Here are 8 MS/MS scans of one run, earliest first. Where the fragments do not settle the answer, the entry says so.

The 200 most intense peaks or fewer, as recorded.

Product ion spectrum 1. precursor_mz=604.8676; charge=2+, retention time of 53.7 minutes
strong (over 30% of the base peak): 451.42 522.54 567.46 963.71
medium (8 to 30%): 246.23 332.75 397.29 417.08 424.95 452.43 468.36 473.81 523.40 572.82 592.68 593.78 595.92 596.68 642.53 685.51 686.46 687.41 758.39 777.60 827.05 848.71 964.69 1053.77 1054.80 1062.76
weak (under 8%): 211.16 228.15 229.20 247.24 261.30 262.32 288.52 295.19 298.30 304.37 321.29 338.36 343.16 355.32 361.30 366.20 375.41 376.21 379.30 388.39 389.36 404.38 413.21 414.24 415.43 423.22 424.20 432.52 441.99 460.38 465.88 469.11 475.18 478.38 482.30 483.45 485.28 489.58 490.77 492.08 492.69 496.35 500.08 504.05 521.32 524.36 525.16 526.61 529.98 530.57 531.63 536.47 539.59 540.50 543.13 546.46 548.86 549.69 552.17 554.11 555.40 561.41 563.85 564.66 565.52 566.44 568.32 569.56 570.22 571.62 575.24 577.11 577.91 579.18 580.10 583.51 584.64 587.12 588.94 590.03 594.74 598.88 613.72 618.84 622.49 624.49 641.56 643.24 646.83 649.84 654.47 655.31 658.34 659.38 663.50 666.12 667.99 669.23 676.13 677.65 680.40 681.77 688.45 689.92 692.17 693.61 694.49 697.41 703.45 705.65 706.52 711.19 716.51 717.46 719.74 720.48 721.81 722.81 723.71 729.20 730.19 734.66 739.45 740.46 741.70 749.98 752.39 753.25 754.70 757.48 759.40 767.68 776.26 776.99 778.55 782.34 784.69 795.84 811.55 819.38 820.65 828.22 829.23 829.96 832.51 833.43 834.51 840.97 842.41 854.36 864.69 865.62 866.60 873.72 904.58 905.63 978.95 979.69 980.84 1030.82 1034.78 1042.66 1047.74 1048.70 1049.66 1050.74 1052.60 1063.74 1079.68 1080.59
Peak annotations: nothing assigned
Call: unidentified

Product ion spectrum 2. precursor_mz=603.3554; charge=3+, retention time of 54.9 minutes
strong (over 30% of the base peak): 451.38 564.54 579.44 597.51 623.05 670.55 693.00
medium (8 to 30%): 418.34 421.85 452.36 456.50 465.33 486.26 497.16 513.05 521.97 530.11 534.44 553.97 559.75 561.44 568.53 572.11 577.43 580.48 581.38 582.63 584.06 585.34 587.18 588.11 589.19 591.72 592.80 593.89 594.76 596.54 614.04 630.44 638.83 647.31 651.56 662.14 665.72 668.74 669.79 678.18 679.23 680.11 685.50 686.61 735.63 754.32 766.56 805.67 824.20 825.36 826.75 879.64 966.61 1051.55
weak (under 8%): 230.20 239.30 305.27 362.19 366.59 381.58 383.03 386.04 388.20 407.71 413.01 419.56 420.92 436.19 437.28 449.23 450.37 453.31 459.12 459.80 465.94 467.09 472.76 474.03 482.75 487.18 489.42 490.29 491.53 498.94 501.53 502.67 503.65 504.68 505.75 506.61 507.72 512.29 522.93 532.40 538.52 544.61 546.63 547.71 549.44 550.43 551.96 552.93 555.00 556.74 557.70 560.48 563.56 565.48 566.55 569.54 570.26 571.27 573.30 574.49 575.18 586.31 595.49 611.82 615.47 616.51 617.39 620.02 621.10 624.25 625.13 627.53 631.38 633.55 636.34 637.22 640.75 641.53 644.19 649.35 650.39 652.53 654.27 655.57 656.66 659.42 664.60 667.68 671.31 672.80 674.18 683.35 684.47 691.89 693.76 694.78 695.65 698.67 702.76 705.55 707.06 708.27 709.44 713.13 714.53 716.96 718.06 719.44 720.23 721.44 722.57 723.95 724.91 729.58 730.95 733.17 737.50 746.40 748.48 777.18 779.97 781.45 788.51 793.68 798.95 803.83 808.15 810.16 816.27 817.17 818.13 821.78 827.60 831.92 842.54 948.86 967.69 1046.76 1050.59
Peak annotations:
| m/z | ion |
|---|---|
| 451.38 | y1 |
| 564.54 | y2 |
| 651.56 | y3 |
| 766.56 | y4 |
| 879.64 | y5 |
| 966.61 | y6 |
| 418.34 | b1 |
| 489.42 | b2 |
| 705.55 | b4 |
| 842.54 | b5 |
| 421.85 | b5(2+) |
| 465.33 | b6(2+) |
| 521.97 | b7(2+) |
| 579.44 | b8(2+) |
| 623.05 | b9(2+) |
| 456.50 | b6-H2O(2+) |
| 513.05 | b7-H2O(2+) |
| 670.55 | b10-H2O(2+) |
| 597.51 | p-H2O(3+) |
| 452.36 | y1 M+1 |
| 565.48 | y2 M+1 |
| 652.53 | y3 M+1 |
| 967.69 | y6 M+1 |
Call: (+304.21)-LADTHSLDSLK(+304.21) 85%
Mass error: +5.9 ppm | Intensity explained: 30%

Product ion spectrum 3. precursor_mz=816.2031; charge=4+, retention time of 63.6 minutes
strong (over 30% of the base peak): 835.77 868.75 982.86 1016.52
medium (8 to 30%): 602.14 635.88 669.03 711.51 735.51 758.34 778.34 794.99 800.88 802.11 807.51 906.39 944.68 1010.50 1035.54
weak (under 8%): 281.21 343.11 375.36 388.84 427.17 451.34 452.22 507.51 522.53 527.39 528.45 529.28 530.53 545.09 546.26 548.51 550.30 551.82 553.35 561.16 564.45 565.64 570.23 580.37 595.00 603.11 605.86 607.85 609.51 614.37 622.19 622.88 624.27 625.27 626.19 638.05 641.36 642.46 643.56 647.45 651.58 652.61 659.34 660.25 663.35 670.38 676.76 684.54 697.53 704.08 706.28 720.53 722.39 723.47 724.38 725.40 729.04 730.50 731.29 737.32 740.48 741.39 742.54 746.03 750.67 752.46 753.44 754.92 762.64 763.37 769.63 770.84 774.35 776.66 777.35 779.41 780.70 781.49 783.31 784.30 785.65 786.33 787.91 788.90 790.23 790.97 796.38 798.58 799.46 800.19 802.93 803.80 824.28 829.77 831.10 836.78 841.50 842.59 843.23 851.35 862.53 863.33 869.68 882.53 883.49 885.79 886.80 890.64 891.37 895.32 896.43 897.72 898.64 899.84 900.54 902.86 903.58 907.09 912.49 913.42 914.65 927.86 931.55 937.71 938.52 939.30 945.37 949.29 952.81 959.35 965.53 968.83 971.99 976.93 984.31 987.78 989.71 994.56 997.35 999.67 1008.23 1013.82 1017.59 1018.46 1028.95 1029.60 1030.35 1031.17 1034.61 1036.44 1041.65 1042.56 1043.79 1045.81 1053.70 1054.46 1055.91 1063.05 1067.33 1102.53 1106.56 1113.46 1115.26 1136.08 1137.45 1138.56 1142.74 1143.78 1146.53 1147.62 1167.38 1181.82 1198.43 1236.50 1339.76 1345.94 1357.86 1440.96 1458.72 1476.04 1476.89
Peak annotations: nothing assigned
Call: none found

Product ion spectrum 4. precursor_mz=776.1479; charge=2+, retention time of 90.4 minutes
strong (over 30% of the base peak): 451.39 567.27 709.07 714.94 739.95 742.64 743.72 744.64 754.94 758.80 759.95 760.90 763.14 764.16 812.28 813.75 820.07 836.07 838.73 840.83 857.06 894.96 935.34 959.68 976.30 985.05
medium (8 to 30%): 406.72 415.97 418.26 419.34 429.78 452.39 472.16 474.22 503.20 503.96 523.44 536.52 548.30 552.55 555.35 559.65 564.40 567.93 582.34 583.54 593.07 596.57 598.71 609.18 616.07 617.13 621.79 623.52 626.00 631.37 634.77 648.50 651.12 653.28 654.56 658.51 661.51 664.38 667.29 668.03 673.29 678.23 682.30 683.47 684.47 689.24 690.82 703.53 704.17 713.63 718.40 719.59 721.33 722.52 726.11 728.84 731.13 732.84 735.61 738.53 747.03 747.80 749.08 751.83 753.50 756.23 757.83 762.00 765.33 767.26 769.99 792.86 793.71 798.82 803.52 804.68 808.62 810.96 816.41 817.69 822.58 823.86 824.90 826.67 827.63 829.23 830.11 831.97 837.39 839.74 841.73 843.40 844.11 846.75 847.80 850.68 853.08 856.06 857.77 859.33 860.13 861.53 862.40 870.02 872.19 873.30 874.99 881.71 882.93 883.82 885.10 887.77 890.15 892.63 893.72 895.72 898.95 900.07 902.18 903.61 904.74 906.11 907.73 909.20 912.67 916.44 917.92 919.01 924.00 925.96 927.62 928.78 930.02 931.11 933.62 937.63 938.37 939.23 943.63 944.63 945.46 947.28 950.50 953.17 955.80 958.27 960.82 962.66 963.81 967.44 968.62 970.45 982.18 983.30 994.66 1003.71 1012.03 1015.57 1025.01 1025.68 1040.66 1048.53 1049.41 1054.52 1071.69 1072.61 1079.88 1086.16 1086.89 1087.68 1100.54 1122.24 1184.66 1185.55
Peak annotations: nothing assigned
Call: no confident match

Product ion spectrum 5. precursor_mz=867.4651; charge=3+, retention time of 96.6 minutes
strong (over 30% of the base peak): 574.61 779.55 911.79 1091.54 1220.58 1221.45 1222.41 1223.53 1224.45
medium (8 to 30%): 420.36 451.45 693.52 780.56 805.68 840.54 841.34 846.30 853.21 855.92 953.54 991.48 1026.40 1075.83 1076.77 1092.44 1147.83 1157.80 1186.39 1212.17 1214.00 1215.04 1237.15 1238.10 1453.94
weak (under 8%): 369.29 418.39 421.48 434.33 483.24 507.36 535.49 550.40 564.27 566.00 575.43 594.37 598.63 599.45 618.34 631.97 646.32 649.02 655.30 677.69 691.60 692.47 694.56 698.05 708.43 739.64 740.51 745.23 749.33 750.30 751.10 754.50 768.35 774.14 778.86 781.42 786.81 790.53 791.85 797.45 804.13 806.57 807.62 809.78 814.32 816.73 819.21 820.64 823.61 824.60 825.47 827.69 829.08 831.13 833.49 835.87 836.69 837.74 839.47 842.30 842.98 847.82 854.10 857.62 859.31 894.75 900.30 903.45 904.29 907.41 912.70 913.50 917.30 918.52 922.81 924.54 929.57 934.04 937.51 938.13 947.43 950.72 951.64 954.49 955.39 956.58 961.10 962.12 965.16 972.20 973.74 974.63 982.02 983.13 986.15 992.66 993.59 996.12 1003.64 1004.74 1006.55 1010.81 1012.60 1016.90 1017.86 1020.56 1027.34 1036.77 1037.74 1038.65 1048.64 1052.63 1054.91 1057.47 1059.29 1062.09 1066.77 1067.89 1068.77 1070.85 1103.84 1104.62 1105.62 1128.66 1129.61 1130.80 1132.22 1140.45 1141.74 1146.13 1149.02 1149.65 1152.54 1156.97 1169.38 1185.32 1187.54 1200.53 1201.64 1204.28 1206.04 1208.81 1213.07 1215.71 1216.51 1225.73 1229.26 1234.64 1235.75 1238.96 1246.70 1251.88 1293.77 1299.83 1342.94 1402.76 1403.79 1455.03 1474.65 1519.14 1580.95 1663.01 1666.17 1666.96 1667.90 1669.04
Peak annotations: nothing assigned
Call: unassigned

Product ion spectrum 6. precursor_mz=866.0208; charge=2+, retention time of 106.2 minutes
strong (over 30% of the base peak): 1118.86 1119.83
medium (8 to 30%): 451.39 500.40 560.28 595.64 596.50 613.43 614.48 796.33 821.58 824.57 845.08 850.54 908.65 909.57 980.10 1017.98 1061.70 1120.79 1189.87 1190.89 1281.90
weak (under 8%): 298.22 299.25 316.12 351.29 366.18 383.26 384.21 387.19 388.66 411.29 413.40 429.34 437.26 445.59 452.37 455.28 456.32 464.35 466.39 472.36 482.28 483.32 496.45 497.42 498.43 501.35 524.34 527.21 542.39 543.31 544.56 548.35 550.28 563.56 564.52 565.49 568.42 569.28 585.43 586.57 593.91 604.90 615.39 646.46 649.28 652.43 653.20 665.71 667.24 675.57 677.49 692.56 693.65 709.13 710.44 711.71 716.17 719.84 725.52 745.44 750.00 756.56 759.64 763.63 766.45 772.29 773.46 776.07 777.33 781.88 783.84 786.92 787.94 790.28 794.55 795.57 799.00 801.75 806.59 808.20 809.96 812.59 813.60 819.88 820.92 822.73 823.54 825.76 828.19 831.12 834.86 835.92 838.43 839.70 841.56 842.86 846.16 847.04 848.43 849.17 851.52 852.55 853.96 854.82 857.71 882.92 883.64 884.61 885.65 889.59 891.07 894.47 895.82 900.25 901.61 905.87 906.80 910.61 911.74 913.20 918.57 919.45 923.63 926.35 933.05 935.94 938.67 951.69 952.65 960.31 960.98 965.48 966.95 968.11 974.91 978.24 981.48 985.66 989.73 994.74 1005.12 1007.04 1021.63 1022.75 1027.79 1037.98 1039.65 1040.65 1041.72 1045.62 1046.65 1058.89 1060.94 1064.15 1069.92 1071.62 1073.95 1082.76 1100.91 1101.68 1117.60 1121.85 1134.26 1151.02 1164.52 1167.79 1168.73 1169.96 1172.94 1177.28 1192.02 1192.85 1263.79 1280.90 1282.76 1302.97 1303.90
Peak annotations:
| m/z | ion |
|---|---|
| 451.39 | y1 |
| 564.52 | y2 |
| 796.33 | b4 |
| 1280.90 | b8 |
| 918.57 | y5-NH3 |
| 1118.86 | y7-NH3 |
| 452.37 | y1 M+1 |
| 565.49 | y2 M+1 |
| 919.45 | y5-NH3 M+1 |
Call: (+304.21)-YQSLLEELK(+304.21) 75%

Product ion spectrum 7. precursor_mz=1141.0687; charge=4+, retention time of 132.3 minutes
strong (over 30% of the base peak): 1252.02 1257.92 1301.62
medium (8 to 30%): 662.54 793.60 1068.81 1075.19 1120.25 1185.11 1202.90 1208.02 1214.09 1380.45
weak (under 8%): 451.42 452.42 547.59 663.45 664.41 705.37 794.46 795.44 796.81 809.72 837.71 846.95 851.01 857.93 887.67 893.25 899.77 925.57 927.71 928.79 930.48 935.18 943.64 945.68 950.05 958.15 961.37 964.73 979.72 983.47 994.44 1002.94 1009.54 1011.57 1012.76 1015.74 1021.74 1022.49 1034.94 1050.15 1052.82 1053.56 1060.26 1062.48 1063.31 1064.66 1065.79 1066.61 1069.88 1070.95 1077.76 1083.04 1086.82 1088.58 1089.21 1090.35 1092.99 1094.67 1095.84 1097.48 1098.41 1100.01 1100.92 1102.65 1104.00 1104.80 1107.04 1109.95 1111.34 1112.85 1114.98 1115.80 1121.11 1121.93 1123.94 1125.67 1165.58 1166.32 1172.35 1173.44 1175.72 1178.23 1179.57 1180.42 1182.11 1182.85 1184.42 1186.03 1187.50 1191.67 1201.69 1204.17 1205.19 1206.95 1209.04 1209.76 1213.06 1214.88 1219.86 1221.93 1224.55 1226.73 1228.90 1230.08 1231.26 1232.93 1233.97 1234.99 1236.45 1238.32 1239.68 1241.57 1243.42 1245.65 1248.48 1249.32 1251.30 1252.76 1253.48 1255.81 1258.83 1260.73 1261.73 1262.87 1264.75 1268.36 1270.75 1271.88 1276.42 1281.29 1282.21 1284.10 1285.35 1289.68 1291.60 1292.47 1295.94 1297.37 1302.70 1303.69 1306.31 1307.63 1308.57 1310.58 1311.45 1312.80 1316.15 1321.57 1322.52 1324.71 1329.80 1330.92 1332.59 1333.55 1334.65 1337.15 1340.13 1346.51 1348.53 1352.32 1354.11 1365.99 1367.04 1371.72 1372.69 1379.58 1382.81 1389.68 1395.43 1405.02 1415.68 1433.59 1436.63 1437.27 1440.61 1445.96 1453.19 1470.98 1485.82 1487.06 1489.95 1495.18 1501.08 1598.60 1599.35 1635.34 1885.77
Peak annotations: nothing assigned
Call: no reliable match

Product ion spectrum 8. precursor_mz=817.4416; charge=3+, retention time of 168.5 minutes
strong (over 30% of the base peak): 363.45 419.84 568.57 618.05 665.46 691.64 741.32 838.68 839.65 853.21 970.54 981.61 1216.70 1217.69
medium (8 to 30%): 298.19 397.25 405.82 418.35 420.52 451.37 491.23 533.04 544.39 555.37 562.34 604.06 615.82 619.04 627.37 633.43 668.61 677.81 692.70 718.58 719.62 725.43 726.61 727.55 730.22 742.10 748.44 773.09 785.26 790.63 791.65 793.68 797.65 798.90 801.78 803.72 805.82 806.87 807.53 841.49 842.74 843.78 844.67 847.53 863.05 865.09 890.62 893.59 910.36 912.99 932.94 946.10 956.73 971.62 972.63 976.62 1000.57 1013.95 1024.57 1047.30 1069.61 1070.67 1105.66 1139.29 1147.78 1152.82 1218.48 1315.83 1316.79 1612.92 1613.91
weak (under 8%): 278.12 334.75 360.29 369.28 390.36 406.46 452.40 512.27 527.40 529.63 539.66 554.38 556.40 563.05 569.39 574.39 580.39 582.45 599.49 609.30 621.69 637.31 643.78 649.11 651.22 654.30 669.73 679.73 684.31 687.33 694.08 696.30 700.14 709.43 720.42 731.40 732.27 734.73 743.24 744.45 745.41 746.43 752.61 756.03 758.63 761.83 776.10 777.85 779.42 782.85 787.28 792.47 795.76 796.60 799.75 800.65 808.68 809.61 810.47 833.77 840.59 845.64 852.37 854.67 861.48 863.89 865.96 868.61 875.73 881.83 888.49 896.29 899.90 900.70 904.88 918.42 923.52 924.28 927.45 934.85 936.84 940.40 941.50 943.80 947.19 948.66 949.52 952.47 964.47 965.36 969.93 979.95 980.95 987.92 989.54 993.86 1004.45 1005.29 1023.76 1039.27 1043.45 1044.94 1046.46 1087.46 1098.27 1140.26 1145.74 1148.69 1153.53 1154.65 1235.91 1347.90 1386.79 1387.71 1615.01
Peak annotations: nothing assigned
Call: no confident match

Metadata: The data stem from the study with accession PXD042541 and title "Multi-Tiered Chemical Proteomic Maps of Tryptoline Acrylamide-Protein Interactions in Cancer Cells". Source species: Homo sapiens. Human cancer cells treated with alkynylated stereoprobes; labelled proteins enriched and analysed by multiplexed chemoproteomic LC-MS/MS on Orbitrap Fusion/Eclipse. Conditions of this sample: strain: Ramos; material: cells. Proteolytic enzyme: trypsin. The spectra were recorded with CID fragmentation. Fragments were measured at unit resolution, so match them within 0.5 m/z.